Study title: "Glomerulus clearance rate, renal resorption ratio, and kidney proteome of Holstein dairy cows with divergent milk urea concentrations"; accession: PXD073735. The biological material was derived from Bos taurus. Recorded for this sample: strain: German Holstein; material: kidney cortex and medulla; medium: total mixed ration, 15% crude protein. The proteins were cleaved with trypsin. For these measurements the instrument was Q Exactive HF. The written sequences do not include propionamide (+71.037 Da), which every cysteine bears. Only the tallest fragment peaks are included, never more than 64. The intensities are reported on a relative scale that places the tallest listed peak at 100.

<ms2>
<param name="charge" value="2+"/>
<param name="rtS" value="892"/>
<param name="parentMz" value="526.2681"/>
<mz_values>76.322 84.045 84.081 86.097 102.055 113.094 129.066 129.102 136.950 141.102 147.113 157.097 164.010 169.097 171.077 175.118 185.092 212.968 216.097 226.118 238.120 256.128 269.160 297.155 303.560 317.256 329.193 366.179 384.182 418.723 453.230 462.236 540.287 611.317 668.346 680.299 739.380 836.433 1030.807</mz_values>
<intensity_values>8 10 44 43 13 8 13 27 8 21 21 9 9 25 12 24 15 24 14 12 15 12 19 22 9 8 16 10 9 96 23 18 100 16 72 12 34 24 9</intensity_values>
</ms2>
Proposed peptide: GASPAGAPNPGR - 99%
Modified residues: none
Formula: C43H70N16O15
Monoisotopic mass: 1050.5207 Da
Error: +0.9 ppm
Cleavages seen: 7 of 11
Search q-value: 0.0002
Taxon: Bos taurus
Observed mass: 1050.522 Da
Order not fixed by the main ion series: G1-A2, G6-A7, P8-N9, P10-G11
Peak labels:
129.066	b2
141.102	internal PA-CO
157.097	internal SP-CO
169.097	internal PA
175.118	y1
185.092	internal SP
216.097	b3
226.118	internal PAG
238.120	internal ASP-H2O
256.128	internal ASP
297.155	internal PAGA
329.193	y3
366.179	b5-H2O
384.182	b5
418.723	y9++
453.230	y10-H2O++
462.236	y10++
540.287	y5
668.346	y7
739.380	y8
836.433	y9